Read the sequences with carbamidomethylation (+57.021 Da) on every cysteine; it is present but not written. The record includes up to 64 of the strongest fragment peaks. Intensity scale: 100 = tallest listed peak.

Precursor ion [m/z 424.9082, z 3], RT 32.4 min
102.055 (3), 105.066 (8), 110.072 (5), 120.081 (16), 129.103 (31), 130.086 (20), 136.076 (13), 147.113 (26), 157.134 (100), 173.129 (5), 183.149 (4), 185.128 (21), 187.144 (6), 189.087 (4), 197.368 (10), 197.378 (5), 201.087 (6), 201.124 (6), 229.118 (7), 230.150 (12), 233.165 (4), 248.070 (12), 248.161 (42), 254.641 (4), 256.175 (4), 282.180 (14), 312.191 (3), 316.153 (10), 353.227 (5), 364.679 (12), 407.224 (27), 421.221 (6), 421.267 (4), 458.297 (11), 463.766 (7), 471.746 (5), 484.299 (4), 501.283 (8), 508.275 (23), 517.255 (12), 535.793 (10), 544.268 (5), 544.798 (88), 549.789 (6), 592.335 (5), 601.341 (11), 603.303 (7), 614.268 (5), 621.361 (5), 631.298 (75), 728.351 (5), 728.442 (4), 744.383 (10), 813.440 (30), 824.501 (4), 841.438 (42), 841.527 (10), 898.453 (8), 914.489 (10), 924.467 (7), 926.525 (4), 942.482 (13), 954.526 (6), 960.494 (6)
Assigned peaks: 129.103 = y1-H2O, 130.086 = y1-NH3, 147.113 = y1, 157.134 = a2, 173.129 = int. LS-CO, 185.128 = b2, 201.124 = int. LS, 230.150 = y2-H2O, 248.070 = int. SC, 248.161 = y2, 312.191 = int. PLT, 421.267 = y7++, 458.297 = y4, 501.283 = y8++, 517.255 = int. SCLR, 535.793 = y9-H2O++, 544.268 = int. CLRN, 544.798 = y9++, 592.335 = y10-H2O++, 601.341 = y10++, 728.442 = y6, 824.501 = y7-NH3, 841.527 = y7
Interpretation: ALSCLRNPLTK
Estimated probability: 99%
Modifications: only the fixed ones
Elemental formula: C54H97N17O16S
Cleavages seen: 8 of 10
Protein: Tubulin-specific chaperone E (TBCE, Q15813)
Organism: Homo sapiens
Neutral mass: 1271.703 Da
Stretches of unproven order: R6-N7, P8-L9

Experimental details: Sample species: Homo sapiens. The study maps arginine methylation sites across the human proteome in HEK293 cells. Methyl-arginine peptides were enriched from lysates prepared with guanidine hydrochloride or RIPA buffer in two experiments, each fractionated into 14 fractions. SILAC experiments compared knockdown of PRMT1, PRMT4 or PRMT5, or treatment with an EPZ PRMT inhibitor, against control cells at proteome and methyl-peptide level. Experimental condition: strain: HEK293; material: cells; extract: total proteome; method: SILAC labelling; fraction: 12. Peptides were produced with trypsin as the protease. Fragmentation | HCD.